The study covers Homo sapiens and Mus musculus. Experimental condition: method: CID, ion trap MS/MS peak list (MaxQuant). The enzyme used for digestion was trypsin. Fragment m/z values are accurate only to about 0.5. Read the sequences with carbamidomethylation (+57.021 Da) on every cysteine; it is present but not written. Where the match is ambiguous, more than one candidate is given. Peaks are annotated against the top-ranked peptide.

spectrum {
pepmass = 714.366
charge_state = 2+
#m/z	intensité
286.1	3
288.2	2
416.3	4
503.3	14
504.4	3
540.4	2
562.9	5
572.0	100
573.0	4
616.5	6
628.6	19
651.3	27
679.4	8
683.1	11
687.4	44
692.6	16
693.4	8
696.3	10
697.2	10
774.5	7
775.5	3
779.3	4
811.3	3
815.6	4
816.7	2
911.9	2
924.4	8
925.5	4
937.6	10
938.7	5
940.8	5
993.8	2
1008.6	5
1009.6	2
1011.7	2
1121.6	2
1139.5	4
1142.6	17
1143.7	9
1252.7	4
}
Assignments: y7 (815.6), y10 +PET (1142.6), y10 2+ (572.0), y11 2+ +I (628.6), b2 +(+43.01)-EI (286.1), b7 (811.3), b8 +I (924.4), b6-H2O (696.3), y7 isotope (816.7), b8 isotope (925.5), y10 isotope (1143.7)
Proposed peptide: (+43.01)-EIPETTPIEEVK
How sure: tentative, 40%
Neutral mass: 1426.717 Da